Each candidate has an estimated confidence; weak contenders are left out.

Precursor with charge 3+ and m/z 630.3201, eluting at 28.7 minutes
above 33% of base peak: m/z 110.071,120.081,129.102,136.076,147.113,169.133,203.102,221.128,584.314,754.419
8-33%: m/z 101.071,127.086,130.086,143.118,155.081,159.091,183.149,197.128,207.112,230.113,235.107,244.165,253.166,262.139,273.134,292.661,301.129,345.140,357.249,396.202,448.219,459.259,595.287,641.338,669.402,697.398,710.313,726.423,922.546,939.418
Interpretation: no confident match
Observed mass: 1887.938 Da

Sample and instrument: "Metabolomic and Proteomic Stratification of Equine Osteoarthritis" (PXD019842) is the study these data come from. Sample organism: Equus caballus. Sample details: material: synovial fluid; extract: ProteoMiner depleted. The proteins were cleaved with trypsin. Measured on Q Exactive.